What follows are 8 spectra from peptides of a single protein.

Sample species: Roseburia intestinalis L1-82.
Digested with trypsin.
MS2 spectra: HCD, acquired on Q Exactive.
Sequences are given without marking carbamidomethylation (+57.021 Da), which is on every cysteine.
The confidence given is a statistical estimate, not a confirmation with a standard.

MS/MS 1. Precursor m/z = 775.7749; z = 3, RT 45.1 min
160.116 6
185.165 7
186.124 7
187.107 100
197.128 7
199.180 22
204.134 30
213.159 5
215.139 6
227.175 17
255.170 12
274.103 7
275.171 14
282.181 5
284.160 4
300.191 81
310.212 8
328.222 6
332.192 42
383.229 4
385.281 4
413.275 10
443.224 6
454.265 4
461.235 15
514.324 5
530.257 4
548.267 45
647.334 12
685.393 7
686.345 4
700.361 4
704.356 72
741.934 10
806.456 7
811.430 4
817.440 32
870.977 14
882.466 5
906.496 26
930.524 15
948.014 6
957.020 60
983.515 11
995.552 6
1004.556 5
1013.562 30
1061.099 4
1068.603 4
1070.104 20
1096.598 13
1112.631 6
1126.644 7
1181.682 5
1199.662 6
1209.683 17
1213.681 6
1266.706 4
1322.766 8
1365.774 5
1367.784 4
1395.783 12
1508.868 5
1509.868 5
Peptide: SVLLTAEELRSPVILGVSEGAGK
Confidence: 99%
Annotated peaks:
204.134  y2
275.171  y3
332.192  y4
461.235  y5
548.267  y6
647.334  y7
704.356  y8
817.440  y9
930.524  y10
1126.644  y12
1213.681  y13
685.393  y14^2
741.934  y15^2
806.456  y16^2
870.977  y17^2
906.496  y18^2
957.020  y19^2
1013.562  y20^2
1070.104  y21^2
187.107  b2
300.191  b3
413.275  b4
514.324  b5
1112.631  b10
1199.662  b11
1395.783  b13
1508.868  b14
186.124  y2-18
443.224  y5-18
530.257  y6-18
686.345  y8-18
948.014  y19-18^2
1004.556  y20-18^2
1061.099  y21-18^2
282.181  b3-18
385.281  a4
1367.784  a13
185.165  internal VL-28
197.128  internal PV
199.180  internal LL-28
213.159  internal VL
215.139  internal LT
227.175  internal LL
274.103  internal SEG
284.160  internal SPV
310.212  internal PVI
328.222  internal LLT
1509.868  b14 M+1

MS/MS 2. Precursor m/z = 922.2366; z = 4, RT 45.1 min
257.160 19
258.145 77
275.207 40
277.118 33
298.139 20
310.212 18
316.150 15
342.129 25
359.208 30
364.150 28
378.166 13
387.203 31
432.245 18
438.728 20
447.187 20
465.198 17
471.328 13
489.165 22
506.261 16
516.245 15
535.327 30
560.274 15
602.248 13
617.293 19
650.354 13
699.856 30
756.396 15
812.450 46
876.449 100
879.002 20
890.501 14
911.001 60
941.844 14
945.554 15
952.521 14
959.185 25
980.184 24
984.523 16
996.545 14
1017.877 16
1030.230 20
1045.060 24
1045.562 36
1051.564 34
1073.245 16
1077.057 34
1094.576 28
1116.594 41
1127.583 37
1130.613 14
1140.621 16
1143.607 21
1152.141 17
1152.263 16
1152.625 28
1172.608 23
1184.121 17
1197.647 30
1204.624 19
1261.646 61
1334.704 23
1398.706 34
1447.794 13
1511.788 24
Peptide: GLSFETLDSIQKLTGQM(+15.99)PLVLHGGTGIPEDM(+15.99)IKK
Confidence: 99%
Annotated peaks:
275.207  y2
535.327  y4
650.354  y5
876.449  y7
438.728  y7^2
1204.624  y11
1261.646  y12
1398.706  y13
699.856  y13^2
1511.788  y14
756.396  y14^2
911.001  y17^2
984.523  y18^2
1077.057  y20^2
1127.583  y21^2
1184.121  y22^2
941.844  y26^3
980.184  y27^3
1017.877  y28^3
1051.564  y29^3
1094.576  y30^3
1143.607  y31^3
1172.608  y32^3
258.145  b3
471.328  y4-64
812.450  y7-64
1140.621  y11-64
1197.647  y12-64
1334.704  y13-64
1447.794  y14-64
879.002  y17-64^2
952.521  y18-64^2
1045.060  y20-64^2
387.203  b4-18
516.245  b5-18
617.293  b6-18
257.160  internal QK
277.118  internal FE
298.139  internal LDS-18
310.212  internal PLV
316.150  internal LDS
342.129  internal PED
364.150  internal SFE
378.166  internal FET
465.198  internal SFET
489.165  internal PEDM(+15.99)
602.248  internal PEDM(+15.99)I
1045.562  y20-64^2 M+1

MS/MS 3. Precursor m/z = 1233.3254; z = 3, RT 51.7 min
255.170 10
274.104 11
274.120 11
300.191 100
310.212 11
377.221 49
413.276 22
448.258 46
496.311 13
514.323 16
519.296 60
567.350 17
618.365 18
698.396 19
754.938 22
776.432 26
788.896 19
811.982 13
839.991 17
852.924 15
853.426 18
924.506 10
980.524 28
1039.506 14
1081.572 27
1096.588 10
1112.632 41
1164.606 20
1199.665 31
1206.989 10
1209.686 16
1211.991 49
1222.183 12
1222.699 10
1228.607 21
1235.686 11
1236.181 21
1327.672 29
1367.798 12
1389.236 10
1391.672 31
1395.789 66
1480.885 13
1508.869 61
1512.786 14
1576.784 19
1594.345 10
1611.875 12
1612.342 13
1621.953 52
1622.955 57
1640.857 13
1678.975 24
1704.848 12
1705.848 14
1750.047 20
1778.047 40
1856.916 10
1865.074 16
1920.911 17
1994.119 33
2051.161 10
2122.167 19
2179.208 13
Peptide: SVLLTAEELRSPVILGVSEGAGKYM(+15.99)TGFGTVAAMVK
Confidence: 99%
Annotated peaks:
377.221  y3
448.258  y4
519.296  y5
618.365  y6
776.432  y8
980.524  y10
1081.572  y11
1228.607  y12
1391.672  y13
1576.784  y15
788.896  y15^2
1704.848  y17
852.924  y17^2
1920.911  y19
300.191  b3
413.276  b4
514.323  b5
1112.632  b10
1199.665  b11
1395.789  b13
698.396  b13^2
1508.869  b14
754.938  b14^2
1621.953  b15
1678.975  b16
839.991  b16^2
1778.047  b17
1865.074  b18
1994.119  b19
2122.167  b21
2179.208  b22
1235.686  b24^2
1164.606  y12-64
1327.672  y13-64
1512.786  y15-64
1640.857  y17-64
1856.916  y19-64
496.311  b5-18
567.350  b6-18
1367.798  a13
1750.047  a17
1211.991  precursor-64^3
274.104  internal SEG
274.120  internal AAM
310.212  internal PVI
853.426  y17^2 M+1
1236.181  b24^2 M+1
1622.955  b15 M+1
1705.848  y17 M+1

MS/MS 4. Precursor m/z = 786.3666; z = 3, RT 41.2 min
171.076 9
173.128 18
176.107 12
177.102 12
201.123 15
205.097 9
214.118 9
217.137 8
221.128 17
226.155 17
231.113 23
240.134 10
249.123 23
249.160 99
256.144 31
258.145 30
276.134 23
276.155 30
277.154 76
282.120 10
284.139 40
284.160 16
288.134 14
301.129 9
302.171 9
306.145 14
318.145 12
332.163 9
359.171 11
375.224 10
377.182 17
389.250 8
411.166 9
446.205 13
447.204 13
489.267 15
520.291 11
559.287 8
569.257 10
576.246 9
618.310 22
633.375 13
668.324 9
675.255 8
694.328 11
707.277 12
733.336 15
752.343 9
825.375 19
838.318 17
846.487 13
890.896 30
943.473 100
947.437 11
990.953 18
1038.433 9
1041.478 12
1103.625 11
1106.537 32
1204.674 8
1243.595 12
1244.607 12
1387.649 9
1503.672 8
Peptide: AGFTSIMFDGSHYPIDENVEK
Confidence: 99%
Annotated peaks:
276.155  y2
375.224  y3
489.267  y4
618.310  y5
733.336  y6
943.473  y8
1106.537  y9
1243.595  y10
1387.649  y12
694.328  y12^2
825.375  y14^2
890.896  y15^2
947.437  y16^2
990.953  y17^2
276.134  b3
377.182  b4
258.145  y2-18
359.171  b4-18
446.205  b5-18
559.287  b6-18
282.120  internal GSH
284.160  internal TSI-18
288.134  internal GFT-18
302.171  internal TSI
306.145  internal GFT
332.163  internal SIM
569.257  internal PIDEN
668.324  internal PIDENV
1244.607  y10 M+1
Likely interfering peptide: LYVPWYESPKPEFTGM(+15.99)TGTVNVLMNKK, 4+, precursor 787.15. Ions: b2 277.154, y3 389.250, y4 520.291, y5 633.375, y7 846.487, y10 1103.625, y11 1204.674

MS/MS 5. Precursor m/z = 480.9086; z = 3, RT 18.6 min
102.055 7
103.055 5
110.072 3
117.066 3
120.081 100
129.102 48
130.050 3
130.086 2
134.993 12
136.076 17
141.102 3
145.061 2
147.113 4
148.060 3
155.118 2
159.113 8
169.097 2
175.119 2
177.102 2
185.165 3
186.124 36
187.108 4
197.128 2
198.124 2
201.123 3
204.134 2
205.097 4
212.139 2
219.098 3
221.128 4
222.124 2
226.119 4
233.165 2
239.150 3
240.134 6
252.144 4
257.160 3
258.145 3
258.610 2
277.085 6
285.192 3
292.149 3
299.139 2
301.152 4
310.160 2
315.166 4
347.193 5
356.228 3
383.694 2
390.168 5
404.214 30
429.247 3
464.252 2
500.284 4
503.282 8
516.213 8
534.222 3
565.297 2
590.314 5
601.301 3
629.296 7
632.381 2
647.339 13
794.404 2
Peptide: EKM(+15.99)ELFGSVGKAE
Confidence: 99%
Annotated peaks:
148.060  y1
219.098  y2
347.193  y3
404.214  y4
503.282  y5
252.144  y5^2
590.314  y6
647.339  y7
794.404  y8
258.145  b2
534.222  b4
130.050  y1-18
315.166  y7-18^2
240.134  b2-18
516.213  b4-18
258.610  b4-18^2
629.296  b5-18
102.055  a1
117.066  internal GS-28
145.061  internal GS
159.113  internal SV-28
169.097  internal SV-18
177.102  internal FG-28
186.124  internal GK
187.108  internal SV
205.097  internal FG
257.160  internal GKA
277.085  internal M(+15.99)E
285.192  internal VGK
301.152  internal GSVG
356.228  internal VGKA
390.168  internal M(+15.99)EL
120.081  imm F

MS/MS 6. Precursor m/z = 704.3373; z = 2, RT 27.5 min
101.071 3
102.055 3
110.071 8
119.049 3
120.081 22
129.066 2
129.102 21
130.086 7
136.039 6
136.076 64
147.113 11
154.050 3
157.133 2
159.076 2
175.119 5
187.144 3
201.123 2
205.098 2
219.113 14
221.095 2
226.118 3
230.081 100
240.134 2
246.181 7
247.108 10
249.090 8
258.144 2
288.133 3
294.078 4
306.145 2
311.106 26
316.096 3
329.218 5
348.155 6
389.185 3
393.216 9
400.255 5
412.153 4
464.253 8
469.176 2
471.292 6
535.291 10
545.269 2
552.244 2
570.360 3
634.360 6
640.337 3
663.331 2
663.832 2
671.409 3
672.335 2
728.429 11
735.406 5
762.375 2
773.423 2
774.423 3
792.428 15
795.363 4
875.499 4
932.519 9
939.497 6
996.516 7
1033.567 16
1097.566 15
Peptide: YM(+15.99)TGFGTVAAM(+15.99)VK
Confidence: 99%
Annotated peaks:
147.113  y1
246.181  y2
393.216  y3
464.253  y4
535.291  y5
634.360  y6
735.406  y7
792.428  y8
939.497  y9
996.516  y10
1097.566  y11
311.106  b2
412.153  b3
469.176  b4
129.102  y1-18
130.086  y1-17
329.218  y3-64
400.255  y4-64
471.292  y5-64
570.360  y6-64
671.409  y7-64
728.429  y8-64
774.423  y8-18
875.499  y9-64
932.519  y10-64
1033.567  y11-64
247.108  b2-64
348.155  b3-64
552.244  b5-64
672.335  precursor-64^2
159.076  internal TG
201.123  internal TV
205.098  internal GF
221.095  internal M(+15.99)T-28
240.134  internal GTV-18
249.090  internal M(+15.99)T
258.144  internal GTV
288.133  internal TGF-18
306.145  internal TGF
389.185  internal VAAM(+15.99)
120.081  imm F
136.076  imm Y

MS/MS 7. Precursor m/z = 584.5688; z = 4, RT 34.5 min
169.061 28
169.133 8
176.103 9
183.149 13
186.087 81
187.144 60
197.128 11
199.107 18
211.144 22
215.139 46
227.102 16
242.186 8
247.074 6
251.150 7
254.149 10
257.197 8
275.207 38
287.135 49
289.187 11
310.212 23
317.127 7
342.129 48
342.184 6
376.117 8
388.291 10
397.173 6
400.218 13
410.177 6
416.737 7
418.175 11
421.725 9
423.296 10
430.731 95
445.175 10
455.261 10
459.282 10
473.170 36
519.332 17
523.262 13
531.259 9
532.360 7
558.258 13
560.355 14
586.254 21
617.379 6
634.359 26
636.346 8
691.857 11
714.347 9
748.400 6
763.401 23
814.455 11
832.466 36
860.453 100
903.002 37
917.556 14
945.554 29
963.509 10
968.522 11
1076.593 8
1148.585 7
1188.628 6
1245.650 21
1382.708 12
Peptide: LTGQMPLVLHGGTGIPEDMIKK
Confidence: 99%
Annotated peaks:
275.207  y2
388.291  y3
519.332  y4
634.359  y5
763.401  y6
860.453  y7
430.731  y7^2
1188.628  y11
1245.650  y12
1382.708  y13
691.857  y13^2
748.400  y14^2
903.002  y17^2
968.522  y18^2
215.139  b2
400.218  b4
531.259  b5
257.197  y2-18
421.725  y7-18^2
197.128  b2-18
254.149  b3-18
187.144  a2
183.149  internal PL-28
186.087  internal GQ
199.107  internal PE-28
211.144  internal PL
227.102  internal PE
242.186  internal IK
247.074  internal DM
251.150  internal LH
287.135  internal TGQ
310.212  internal PLV
317.127  internal GQM
342.129  internal PED
342.184  internal MPL
376.117  internal EDM
418.175  internal TGQM
423.296  internal PLVL
473.170  internal PEDM
560.355  internal PLVLH
586.254  internal PEDMI
617.379  internal PLVLHG
714.347  internal PEDMIK

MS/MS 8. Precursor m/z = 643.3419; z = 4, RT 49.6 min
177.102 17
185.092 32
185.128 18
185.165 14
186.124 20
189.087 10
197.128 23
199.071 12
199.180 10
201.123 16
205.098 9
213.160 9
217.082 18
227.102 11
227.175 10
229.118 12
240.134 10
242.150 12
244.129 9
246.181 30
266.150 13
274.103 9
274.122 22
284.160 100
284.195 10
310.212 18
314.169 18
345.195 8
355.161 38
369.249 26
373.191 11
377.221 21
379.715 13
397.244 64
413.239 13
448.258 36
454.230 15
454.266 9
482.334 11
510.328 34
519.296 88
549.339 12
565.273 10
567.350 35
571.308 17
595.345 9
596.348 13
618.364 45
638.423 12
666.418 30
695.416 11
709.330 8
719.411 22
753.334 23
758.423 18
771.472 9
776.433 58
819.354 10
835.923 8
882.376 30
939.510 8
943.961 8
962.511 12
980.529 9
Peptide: SPVILGVSEGAGKYMTGFGTVAAMVK
Confidence: 99%
Annotated peaks:
246.181  y2
377.221  y3
448.258  y4
519.296  y5
618.364  y6
719.411  y7
776.433  y8
980.529  y10
185.092  b2
284.160  b3
397.244  b4
510.328  b5
567.350  b6
666.418  b7
939.510  b10
758.423  y8-18
379.715  y8-18^2
962.511  y10-18
835.923  y17-18^2
943.961  y19-18^2
266.150  b3-18
549.339  b6-18
369.249  a4
482.334  a5
638.423  a7
177.102  internal GF-28
185.165  internal VI-28
186.124  internal GK
189.087  internal SE-28
197.128  internal PV
199.071  internal SE-18
199.180  internal IL-28
201.123  internal TV
205.098  internal GF
213.160  internal VI
217.082  internal SE
227.175  internal IL
242.150  internal VAA
244.129  internal GVS
274.103  internal SEG
274.122  internal AAM
284.195  internal ILG
310.212  internal PVI
373.191  internal VAAM

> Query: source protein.
Fructose-1,6-bisphosphate aldolase, class II (fba, C7G5D8).

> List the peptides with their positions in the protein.
SVLLTAEELRSPVILGVSEGAGK (32-54), SVLLTAEELRSPVILGVSEGAGKYMTGFGTVAAMVK (32-67), SPVILGVSEGAGKYMTGFGTVAAMVK (42-67), YMTGFGTVAAMVK (55-67), AGFTSIMFDGSHYPIDENVEK (97-117), GLSFETLDSIQKLTGQMPLVLHGGTGIPEDMIKK (186-219), LTGQMPLVLHGGTGIPEDMIKK (198-219), EKMELFGSVGKAE (276-288).

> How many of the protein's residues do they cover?
Coverage by residue: 104 of 288 (36%).